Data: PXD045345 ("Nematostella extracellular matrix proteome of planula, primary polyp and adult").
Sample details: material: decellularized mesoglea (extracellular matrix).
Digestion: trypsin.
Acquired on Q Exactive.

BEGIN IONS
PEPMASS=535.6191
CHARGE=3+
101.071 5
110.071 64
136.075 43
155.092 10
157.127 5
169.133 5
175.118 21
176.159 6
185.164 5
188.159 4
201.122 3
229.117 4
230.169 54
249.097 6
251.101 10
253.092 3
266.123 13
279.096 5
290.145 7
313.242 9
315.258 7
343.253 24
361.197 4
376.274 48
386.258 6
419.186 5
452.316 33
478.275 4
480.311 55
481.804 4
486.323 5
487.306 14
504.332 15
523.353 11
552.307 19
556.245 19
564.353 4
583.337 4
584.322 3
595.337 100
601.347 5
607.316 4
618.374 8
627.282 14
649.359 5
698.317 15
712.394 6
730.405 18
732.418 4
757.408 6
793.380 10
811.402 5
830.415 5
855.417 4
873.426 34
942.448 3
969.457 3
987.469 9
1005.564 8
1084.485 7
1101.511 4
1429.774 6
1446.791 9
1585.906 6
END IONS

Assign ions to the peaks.
376.274 y1
504.332 y2
618.374 y3
732.418 y4
343.253 b1
480.311 b2
595.337 b3
873.426 b5
987.469 b6
1101.511 b7
486.323 y2-H2O
487.306 y2-NH3
601.347 y3-NH3
830.415 y5-NH3
855.417 b5-H2O
969.457 b6-H2O
1084.485 b7-NH3
315.258 a1
452.316 a2
251.101 internal DY-CO
253.092 internal HD
279.096 internal DY
101.071 Imm-Q
110.071 Imm-H
136.075 Imm-Y
230.169 intact tag

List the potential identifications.
(tmt)-LHDYDNNQK(tmt)
Conf.: 99%
Next best: -

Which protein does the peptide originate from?
EF-hand domain-containing protein (NEMVEDRAFT_v1g245530, A7SIS2), residues 105 to 113.